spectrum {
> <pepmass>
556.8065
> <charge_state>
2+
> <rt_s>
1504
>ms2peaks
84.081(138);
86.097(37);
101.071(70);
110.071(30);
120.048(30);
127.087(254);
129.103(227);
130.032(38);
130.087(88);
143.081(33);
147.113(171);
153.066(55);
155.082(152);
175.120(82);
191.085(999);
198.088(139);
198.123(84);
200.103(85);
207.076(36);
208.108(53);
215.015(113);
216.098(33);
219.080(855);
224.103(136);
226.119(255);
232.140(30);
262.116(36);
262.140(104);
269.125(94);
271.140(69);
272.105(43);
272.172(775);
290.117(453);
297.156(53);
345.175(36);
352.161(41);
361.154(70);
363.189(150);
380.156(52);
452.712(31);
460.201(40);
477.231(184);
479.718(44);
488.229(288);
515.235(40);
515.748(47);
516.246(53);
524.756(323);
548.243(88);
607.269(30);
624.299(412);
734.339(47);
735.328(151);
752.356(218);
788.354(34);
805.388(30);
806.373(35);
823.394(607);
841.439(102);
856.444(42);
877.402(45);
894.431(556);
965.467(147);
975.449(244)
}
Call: KQEILNDPR (probable, 90%)
Formula: C47H81N15O16; Monoisotopic mass: 1111.5986 Da; Share of listed intensity explained: 12%; Bonds covered: 3 of 8; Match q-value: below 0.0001; Organism: Ectocarpus siliculosus; Order taken from the database: K1-Q2, E3-D7
Peaks accounted for:
- 84.081: immonium K-NH3
- 86.097: immonium L/I
- 101.071: immonium Q
- 175.120: y1
- 272.172: y2
- 841.439: b7
- 856.444: y7
Probable co-eluting peptide: M(ox)AAAQFNTDK, 2+, precursor 556.76. Ions: y1 147.113, b2 219.080, y2 262.140, b3 290.117, b4 361.154, y3 363.189, y4 477.231, y5 624.299, y6 752.356, y7 823.394, y8 894.431, y9 965.467

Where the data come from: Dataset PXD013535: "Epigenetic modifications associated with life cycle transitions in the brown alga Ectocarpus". Sample species: Ectocarpus siliculosus. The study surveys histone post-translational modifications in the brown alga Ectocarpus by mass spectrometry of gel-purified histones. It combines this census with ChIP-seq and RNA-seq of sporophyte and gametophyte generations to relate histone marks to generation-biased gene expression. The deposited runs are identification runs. The sample: strain: Ec32; material: histones from isolated nuclei; extract: acid-extracted histones, SDS-PAGE gel band, protease digest. The peptides result from digestion with trypsin. Setup: Q Exactive HF-X, HCD.